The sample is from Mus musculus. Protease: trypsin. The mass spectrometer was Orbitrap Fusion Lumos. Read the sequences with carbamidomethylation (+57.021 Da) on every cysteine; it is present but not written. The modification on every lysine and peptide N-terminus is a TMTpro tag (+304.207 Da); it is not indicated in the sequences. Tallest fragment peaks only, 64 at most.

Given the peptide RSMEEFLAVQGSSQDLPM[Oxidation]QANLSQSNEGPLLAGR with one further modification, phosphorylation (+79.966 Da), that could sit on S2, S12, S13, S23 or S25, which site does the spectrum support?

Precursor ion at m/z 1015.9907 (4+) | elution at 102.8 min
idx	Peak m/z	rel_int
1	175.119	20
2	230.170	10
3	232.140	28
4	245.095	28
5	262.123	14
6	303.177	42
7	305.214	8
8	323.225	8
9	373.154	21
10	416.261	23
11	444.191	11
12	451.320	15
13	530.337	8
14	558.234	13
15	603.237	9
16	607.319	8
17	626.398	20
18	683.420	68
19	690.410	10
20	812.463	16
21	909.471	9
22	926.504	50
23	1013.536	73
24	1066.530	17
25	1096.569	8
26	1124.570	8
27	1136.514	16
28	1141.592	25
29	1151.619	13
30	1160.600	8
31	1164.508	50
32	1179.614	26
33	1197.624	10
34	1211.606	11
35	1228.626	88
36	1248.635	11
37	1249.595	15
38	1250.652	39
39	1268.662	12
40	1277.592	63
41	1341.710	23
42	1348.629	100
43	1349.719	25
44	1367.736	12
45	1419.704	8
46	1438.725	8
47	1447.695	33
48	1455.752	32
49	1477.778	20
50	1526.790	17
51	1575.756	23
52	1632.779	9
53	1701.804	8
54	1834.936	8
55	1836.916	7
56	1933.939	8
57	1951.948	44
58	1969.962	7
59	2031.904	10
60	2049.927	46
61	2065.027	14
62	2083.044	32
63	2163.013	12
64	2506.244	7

The assignment to S2 agrees with b6 at 1164.508, b7 at 1277.592 and b8 at 1348.629, while the assignment to S12 does not. The assignment to S2 agrees with b6 at 1164.508, b7 at 1277.592 and b8 at 1348.629, while the assignment to S13 does not. The ions y12 at 1228.626, b7 at 1277.592 and b8 at 1348.629 fit S2 and not S23. The modified residue is S2: RS[Phospho]MEEFLAVQGSSQDLPM[Oxidation]QANLSQSNEGPLLAGR.

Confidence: 0.99
Interpreted peaks: 175.12: y1 | 232.14: y2 | 245.10: int. PM[Oxidation] | 303.18: y3 | 305.21: intact tag | 373.15: int. PM[Oxidation]Q | 416.26: y4 | 444.19: int. PM[Oxidation]QA | 530.34: b2-H3PO4 | 558.23: int. PM[Oxidation]QAN | 626.40: y6 | 683.42: y7 | 812.46: y8 | 909.47: y9-NH3 | 926.50: y9 | 1013.54: y10 | 1066.53: b6-H3PO4 | 1124.57: y11-NH3 | 1136.51: a6 | 1141.59: y11 | 1164.51: b6 | 1179.61: b7-H3PO4 | 1211.61: y12-NH3 | 1228.63: y12 | 1249.60: a7 | 1250.65: b8-H3PO4 | 1277.59: b7 | 1341.71: y13 | 1348.63: b8 | 1349.72: b9-H3PO4 | 1419.70: a9 | 1438.73: y14-NH3 | 1447.70: b9 | 1455.75: y14 | 1477.78: b10-H3PO4 | 1526.79: y15 | 1575.76: b10 | 1632.78: b11 | 1701.80: b12-H2O | 1834.94: y18-CH4SO | 1836.92: b14-H3PO4 | 1951.95: b15-H3PO4 | 2031.90: b15-H2O | 2049.93: b15 | 2065.03: b16-H3PO4 | 2163.01: b16